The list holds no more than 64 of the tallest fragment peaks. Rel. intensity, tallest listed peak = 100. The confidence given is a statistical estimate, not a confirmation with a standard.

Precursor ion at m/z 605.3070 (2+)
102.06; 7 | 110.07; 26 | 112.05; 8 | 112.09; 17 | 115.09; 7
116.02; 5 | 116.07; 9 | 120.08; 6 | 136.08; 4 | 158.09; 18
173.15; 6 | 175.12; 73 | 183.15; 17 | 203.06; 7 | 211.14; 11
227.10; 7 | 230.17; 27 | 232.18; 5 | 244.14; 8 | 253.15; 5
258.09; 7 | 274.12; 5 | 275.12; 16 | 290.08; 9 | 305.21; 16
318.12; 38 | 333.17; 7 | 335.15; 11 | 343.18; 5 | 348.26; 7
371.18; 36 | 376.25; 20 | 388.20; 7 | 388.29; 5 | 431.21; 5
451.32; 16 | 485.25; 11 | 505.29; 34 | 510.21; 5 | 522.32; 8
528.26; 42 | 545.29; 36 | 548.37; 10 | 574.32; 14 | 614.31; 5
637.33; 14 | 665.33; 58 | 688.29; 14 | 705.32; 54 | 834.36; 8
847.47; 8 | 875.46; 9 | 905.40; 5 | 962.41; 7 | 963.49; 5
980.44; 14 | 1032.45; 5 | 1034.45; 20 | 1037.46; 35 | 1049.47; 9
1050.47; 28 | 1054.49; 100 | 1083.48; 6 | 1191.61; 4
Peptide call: [TMTpro]-AEC[Carbamidomethyl]PLC[Carbamidomethyl]R (confidence 0.98)
Modifications: a TMTpro tag on the N-terminus, carbamidomethylation on C3 and carbamidomethylation on C6
Molecular formula: C43[13C]7H85N13[15N]2O15S2
Monoisotopic mass: 1208.5967 Da
Mass error: +2.3 ppm
Bond coverage: 5 of 6
Protein: Peroxisome biogenesis factor 10 (PEX10, O60683)
Species: Homo sapiens
Peak identities:
  175.12 y1 +R
  335.15 y2 +C[Carbamidomethyl]
  545.29 y4 +PL
  705.32 y5 +C[Carbamidomethyl]
  834.36 y6 +E
  376.25 b1 +[TMTpro]-A
  505.29 b2 +E
  665.33 b3 +C[Carbamidomethyl]
  875.46 b5 +PL
  158.09 y1-NH3
  318.12 y2-NH3
  431.21 y3-NH3
  528.26 y4-NH3
  688.29 y5-NH3
  348.26 a1
  637.33 a3
  847.47 a5
  183.15 internal-PL-CO
  211.14 internal-PL
  258.09 internal-C[Carbamidomethyl]P
  274.12 internal-LC[Carbamidomethyl]
  290.08 internal-EC[Carbamidomethyl]
  371.18 internal-C[Carbamidomethyl]PL
  102.06 immonium E
  112.09 immonium R-NH3
  305.21 tag ion

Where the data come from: Sample: Homo sapiens. Recorded for this sample: strain: HepaRG. Digestion of the proteins employed trypsin.